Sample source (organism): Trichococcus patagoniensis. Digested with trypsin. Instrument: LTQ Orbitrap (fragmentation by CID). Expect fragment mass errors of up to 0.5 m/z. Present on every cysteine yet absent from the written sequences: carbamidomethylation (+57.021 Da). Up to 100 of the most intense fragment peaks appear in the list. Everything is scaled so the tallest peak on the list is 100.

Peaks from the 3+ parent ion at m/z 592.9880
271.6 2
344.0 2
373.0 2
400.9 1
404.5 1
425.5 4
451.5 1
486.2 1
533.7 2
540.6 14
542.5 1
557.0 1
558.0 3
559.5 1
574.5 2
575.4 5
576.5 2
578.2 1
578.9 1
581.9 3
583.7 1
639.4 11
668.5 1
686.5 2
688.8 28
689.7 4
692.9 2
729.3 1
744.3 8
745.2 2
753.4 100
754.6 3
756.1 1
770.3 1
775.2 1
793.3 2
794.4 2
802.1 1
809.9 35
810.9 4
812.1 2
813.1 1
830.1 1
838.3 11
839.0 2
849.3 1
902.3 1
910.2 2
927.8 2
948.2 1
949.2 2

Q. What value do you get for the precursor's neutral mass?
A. Computed: 1775.942 Da. Method: (m/z − 1.00728) × 3.

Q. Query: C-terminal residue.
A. K (lysine).

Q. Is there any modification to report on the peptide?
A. Modifications to report: none.

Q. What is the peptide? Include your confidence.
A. {"TGIEVDDVVYPGKGLSK": "99%"}

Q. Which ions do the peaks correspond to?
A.
425.5: y8²⁺
540.6: y15³⁺
581.9: y11²⁺
639.4: y12²⁺
686.5: y7
688.8: y13²⁺
744.3: y14-H2O²⁺
753.4: y14²⁺
809.9: y15²⁺
838.3: y16²⁺

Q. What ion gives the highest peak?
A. That peak, m/z 753.4, is y14²⁺: the last 14 residues (EVDDVVYPGKGLSK), charge 2+.

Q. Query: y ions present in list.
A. y7, y8, y11, y12, y13, y14, y15 and y16.